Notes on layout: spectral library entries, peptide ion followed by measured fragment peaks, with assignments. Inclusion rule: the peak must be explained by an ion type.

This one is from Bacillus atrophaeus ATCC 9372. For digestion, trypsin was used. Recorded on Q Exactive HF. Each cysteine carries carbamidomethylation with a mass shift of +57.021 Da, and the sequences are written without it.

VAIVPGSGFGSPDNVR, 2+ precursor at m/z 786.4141
120.081 2 imm F
143.117 3 a2
171.113 15 b2
175.119 6 y1
197.128 3 internal VP
284.196 52 b3
388.230 8 y3
586.279 9 y12-H2O 2+
595.283 48 y12 2+
644.815 7 y13 2+
687.338 4 y6
744.362 13 y7
948.451 7 y9
1035.483 6 y10
1092.503 7 y11
1189.558 100 y12
1288.617 5 y13
Conf.: 99%

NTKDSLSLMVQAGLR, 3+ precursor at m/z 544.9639
175.118 67 y1
288.202 25 y2
345.223 40 y3
403.178 19 internal DSLS
416.259 60 y4
527.295 25 y5-NH3
643.389 100 y6
728.355 26 b7-H2O
746.357 18 b7
774.425 71 y7
859.441 49 b8
Conf.: 99%